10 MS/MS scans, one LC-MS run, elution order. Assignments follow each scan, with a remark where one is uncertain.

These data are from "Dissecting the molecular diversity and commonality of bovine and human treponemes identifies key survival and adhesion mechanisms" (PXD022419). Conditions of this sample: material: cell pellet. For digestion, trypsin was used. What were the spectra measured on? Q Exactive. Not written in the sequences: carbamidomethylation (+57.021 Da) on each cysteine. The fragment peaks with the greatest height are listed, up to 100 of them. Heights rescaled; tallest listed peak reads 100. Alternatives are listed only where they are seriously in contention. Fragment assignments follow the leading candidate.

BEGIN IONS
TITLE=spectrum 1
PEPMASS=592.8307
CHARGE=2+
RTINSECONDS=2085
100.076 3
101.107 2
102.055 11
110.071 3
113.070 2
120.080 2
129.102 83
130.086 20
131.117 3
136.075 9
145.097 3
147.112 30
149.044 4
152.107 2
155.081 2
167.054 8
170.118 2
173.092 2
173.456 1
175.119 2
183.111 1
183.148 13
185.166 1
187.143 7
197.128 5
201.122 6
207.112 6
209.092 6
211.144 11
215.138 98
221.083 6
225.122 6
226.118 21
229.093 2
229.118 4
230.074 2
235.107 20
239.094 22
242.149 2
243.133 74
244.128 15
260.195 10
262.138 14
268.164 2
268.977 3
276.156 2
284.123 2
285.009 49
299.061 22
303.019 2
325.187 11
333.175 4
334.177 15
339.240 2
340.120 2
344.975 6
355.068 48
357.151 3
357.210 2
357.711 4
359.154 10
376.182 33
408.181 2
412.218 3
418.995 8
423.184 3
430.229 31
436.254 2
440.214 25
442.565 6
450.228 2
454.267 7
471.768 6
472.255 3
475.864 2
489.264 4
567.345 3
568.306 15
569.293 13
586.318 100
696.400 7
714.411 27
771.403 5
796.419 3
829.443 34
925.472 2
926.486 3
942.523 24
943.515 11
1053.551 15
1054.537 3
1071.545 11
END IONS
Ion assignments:
147.112  y1
262.138  y2
376.182  y3
489.264  y4
586.318  y5
714.411  y6
357.711  y6²⁺
829.443  y7
942.523  y8
471.768  y8²⁺
243.133  b2
696.400  b6
129.102  y1-H2O
130.086  y1-NH3
244.128  y2-H2O
359.154  y3-NH3
568.306  y5-H2O
569.293  y5-NH3
1053.551  y9-H2O
1054.537  y9-NH3
225.122  b2-H2O
215.138  a2
183.148  internal PI-CO
201.122  internal LD-CO
211.144  internal PI
229.118  internal LD
325.187  internal PIN
339.240  internal KPI
357.210  internal LDK
440.214  internal PIND
454.267  internal LDKP
101.107  Imm-K
102.055  Imm-E
Putative peptide: LELDKPINDK (99%)
Elemental formula: C52H89N13O18; Precursor error: +1.7 ppm; Bonds covered: 8 of 9; Protein match: Uncharacterized protein TP-0789 domain-containing protein (HMPREF9195_01203, A0AA87NMH0); Residues: 239-248; Neutral mass: 1183.647 Da

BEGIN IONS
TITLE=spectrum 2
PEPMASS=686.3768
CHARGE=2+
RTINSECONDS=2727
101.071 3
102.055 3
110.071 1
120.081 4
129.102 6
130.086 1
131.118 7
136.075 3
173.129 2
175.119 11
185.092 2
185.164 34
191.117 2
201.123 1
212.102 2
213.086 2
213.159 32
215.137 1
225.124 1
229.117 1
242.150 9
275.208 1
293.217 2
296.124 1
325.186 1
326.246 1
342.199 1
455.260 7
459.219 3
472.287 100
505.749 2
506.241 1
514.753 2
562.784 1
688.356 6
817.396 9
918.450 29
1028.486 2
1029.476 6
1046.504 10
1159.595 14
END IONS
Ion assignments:
175.119  y1
472.287  y4
688.356  y6
817.396  y7
918.450  y8
1046.504  y9
1159.595  y10
213.159  b2
326.246  b3
455.260  y4-NH3
1028.486  y9-H2O
1029.476  y9-NH3
514.753  y9-H2O²⁺
185.164  a2
173.129  internal SL-CO
185.092  internal PS
201.123  internal SL
213.086  internal DP
242.150  internal LQ
101.071  Imm-Q
102.055  Imm-E
Putative peptide: IVLQTETDPSLR (99%)
Elemental formula: C59H102N16O21; Precursor error: -1.1 ppm; Bonds covered: 7 of 11; Protein match: DUF4928 domain-containing protein (HMPREF9195_02163, A0AA87NN99); Residues: 294-305; Neutral mass: 1370.739 Da

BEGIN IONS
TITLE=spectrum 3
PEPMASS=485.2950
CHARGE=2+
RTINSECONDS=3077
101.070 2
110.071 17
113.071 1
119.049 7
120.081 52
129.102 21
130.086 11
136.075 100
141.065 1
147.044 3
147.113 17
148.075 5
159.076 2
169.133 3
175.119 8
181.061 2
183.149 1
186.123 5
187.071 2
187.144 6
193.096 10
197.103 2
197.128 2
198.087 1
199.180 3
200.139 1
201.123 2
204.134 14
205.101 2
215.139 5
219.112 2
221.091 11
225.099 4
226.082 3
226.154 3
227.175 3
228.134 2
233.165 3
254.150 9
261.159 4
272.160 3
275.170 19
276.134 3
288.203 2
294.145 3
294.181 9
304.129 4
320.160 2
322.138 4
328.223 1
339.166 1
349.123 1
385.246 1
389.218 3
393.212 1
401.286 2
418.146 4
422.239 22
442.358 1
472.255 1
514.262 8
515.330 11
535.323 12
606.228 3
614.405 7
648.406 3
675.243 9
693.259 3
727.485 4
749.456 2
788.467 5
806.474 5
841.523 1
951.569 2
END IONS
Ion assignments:
175.119  y1
288.203  y2
401.286  y3
515.330  y4
727.485  y6
841.523  y7
225.099  b2-H2O
226.082  b2-NH3
339.166  b3-NH3
101.070  a1
Putative peptide: QNLVNLIR (90%)
Elemental formula: C42H76N14O12; Precursor error: -1.3 ppm; Bonds covered: 6 of 7; Protein match: AAA+ ATPase domain-containing protein (HMPREF9195_01065, A0AA87TGP7); Residues: 4-11; Neutral mass: 968.575 Da
Probably mixed in: YGTLIFAGK [z=2] - y1 147.113, y2 204.134, b2 221.091, y3 275.170, b3 322.138, y4 422.239, y5 535.323, y6 648.406, y7 749.456, y8 806.474

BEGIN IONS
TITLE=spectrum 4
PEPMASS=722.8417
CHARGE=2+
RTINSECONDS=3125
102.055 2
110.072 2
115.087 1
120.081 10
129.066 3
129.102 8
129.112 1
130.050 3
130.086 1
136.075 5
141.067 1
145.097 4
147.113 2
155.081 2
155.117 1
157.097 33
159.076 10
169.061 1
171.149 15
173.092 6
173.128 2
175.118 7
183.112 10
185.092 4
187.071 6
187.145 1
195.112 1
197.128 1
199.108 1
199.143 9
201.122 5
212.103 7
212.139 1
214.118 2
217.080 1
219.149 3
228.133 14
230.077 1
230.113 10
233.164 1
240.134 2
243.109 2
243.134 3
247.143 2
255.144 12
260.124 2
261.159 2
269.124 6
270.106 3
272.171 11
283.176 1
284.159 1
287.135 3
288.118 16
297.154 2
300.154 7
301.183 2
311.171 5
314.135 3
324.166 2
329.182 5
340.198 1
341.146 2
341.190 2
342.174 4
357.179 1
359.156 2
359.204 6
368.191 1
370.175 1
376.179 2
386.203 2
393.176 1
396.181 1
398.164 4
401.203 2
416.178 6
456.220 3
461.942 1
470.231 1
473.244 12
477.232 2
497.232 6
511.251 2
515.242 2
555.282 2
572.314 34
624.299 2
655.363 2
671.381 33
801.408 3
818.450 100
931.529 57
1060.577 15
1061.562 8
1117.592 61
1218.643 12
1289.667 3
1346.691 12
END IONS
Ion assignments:
147.113  y1
376.179  y4
477.232  y5
624.299  y6
199.143  b2
129.102  y1-H2O
130.086  y1-NH3
359.156  y4-NH3
171.149  a2
120.081  Imm-F
Putative peptide: VVVNDFM(+15.99)FTGGDK (90%)
Elemental formula: C64H97N15O21S; Precursor error: -1.1 ppm; Bonds covered: 5 of 12; Protein match: 5'-Nucleotidase C-terminal domain-containing protein (HMPREF9195_01411, A0AA87NRB0); Residues: 480-492; Neutral mass: 1443.669 Da

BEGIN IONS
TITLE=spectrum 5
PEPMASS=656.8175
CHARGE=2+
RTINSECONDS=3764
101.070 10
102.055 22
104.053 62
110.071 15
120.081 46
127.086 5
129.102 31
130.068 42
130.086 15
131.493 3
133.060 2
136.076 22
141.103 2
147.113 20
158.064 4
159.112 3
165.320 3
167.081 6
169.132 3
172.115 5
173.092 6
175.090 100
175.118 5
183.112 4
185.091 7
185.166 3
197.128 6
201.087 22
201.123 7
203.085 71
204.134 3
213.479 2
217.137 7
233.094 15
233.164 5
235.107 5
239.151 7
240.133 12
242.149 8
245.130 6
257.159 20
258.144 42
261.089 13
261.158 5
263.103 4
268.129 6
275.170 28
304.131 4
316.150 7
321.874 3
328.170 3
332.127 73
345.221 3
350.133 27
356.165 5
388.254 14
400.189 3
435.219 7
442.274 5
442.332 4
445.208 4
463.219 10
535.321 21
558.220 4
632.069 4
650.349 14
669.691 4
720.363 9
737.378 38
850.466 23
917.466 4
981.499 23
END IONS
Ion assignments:
147.113  y1
275.170  y2
388.254  y3
535.321  y4
650.349  y5
737.378  y6
850.466  y7
981.499  y8
203.085  b2
332.127  b3
129.102  y1-H2O
130.086  y1-NH3
257.159  y2-H2O
258.144  y2-NH3
175.090  a2
304.131  a3
173.092  internal AE-CO
183.112  internal LS-H2O
201.087  internal AE
201.123  internal LS
217.137  internal ML-CO
233.094  internal EM-CO
233.164  internal FI-CO
235.107  internal DF-CO
242.149  internal IQ
245.130  internal ML
261.089  internal EM
261.158  internal FI
263.103  internal DF
316.150  internal LSD
350.133  internal SDF
445.208  internal AEML
463.219  internal LSDF
101.070  Imm-Q
102.055  Imm-E
104.053  Imm-M
120.081  Imm-F
Putative peptide: MAEMLSDFIQK (99%)
Elemental formula: C57H93N13O18S2; Precursor error: +0.1 ppm; Bonds covered: 9 of 10; Protein match: Glutathione peroxidase (HMPREF9195_00730, A0AA87NRZ7); Residues: 122-132; Neutral mass: 1311.620 Da

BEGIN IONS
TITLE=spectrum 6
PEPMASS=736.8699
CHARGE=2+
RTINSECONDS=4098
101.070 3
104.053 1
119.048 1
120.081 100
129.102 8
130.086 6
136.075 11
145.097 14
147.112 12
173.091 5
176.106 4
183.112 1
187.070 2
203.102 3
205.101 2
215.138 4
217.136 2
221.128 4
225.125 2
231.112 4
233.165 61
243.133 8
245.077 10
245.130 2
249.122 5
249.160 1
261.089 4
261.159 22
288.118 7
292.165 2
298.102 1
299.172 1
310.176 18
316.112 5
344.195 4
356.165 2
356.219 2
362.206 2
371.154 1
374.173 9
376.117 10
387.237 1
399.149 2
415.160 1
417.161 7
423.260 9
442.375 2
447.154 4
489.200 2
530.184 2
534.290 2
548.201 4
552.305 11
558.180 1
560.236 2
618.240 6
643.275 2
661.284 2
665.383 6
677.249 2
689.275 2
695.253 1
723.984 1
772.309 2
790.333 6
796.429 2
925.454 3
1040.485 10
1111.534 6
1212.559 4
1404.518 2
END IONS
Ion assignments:
147.112  y1
310.176  y2
423.260  y3
552.305  y4
665.383  y5
796.429  y6
925.454  y7
1040.485  y8
1111.534  y9
1212.559  y10
261.159  b2
362.206  b3
129.102  y1-H2O
130.086  y1-NH3
292.165  y2-H2O
534.290  y4-H2O
344.195  b3-H2O
790.333  b7-H2O
233.165  a2
145.097  internal TA-CO
173.091  internal TA
187.070  internal AD
215.138  internal IE-CO
217.136  internal MI-CO
221.128  internal FT-CO
231.112  internal FT-H2O
243.133  internal IE
245.077  internal DE
245.130  internal MI
249.122  internal FT
261.089  internal EM
288.118  internal TAD
298.102  internal ADE-H2O
316.112  internal ADE
356.165  internal EMI-H2O
356.219  internal IEI
374.173  internal EMI
376.117  internal DEM
417.161  internal TADE
447.154  internal ADEM
489.200  internal DEMI
104.053  Imm-M
120.081  Imm-F
136.075  Imm-Y
Putative peptide: LFTADEMIEIYK (99%)
Elemental formula: C68H105N13O21S; Precursor error: -1.1 ppm; Bonds covered: 10 of 11; Protein match: Enolase (eno, A0AA87NK67); Residues: 266-277; Neutral mass: 1471.725 Da

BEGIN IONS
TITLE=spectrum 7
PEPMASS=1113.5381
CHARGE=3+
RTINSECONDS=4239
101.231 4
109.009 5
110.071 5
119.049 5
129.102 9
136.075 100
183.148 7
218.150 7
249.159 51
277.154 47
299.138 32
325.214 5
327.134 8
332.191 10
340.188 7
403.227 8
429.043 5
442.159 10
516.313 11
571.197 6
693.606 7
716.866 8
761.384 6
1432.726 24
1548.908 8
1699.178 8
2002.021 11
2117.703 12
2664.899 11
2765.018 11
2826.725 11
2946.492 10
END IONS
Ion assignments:
218.150  y2
332.191  y3
403.227  y4
516.313  y5
1432.726  y13
716.866  y13²⁺
277.154  b2
129.102  y1-H2O
249.159  a2
299.138  internal YY-CO
327.134  internal YY
442.159  internal YYD
571.197  internal YYDE
110.071  Imm-H
136.075  Imm-Y
Putative peptide: LYYYDEPLEYTTGNAIPHGNPDWILANAK (60%)
Neutral mass: 3337.592 Da

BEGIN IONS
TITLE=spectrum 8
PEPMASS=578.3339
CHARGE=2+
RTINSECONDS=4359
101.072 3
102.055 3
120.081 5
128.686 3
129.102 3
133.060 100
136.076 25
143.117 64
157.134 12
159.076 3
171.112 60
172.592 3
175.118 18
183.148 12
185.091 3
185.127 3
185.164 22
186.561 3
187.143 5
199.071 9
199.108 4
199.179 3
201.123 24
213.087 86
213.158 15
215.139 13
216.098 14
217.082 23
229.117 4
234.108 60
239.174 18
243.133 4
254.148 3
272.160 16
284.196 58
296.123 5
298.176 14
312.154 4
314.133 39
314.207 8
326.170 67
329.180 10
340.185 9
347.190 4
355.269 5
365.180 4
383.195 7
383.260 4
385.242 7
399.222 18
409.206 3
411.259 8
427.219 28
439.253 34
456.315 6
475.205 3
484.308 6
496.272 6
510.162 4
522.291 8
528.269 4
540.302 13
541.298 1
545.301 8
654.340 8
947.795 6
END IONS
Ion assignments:
213.087  b2
326.170  b3
439.253  b4
540.302  b5
654.340  b6
129.102  y1-H2O
484.308  y4-H2O
522.291  b5-H2O
185.091  a2
298.176  a3
411.259  a4
329.180  internal ITN
101.072  Imm-Q
102.055  Imm-E
Putative peptide: (-17.03)-QTLITNIEIK (80%)
Neutral mass: 1154.653 Da

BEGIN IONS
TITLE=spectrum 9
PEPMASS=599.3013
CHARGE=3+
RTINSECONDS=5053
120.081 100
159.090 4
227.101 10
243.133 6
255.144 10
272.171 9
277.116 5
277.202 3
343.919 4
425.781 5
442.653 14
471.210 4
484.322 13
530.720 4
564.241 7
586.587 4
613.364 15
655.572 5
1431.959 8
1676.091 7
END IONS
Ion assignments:
272.171  y2
484.322  y4
613.364  y5
255.144  y2-NH3
227.101  internal PE
243.133  internal EI
277.116  internal FE
120.081  Imm-F
Putative peptide: FDPEITDAFFEIVPR (60%)
Neutral mass: 1794.882 Da

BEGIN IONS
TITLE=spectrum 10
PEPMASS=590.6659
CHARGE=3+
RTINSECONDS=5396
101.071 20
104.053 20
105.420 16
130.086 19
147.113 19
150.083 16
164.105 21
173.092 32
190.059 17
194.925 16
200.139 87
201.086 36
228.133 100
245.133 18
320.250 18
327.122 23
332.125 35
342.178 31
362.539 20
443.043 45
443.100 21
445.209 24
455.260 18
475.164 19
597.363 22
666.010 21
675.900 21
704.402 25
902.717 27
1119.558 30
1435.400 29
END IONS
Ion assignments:
147.113  y1
704.402  y6
228.133  b2
342.178  b3
455.260  b4
130.086  y1-NH3
200.139  a2
332.125  internal AEM
445.209  internal IAEM
101.071  Imm-Q
104.053  Imm-M
Putative peptide: NINIVQAAEIAEMLIK (90%)
Elemental formula: C78H136N20O24S; Precursor error: +0.1 ppm; Bonds covered: 5 of 15; Protein match: Ankyrin repeat protein (HMPREF9195_01751, A0AA87NRF4); Residues: 151-166; Neutral mass: 1768.976 Da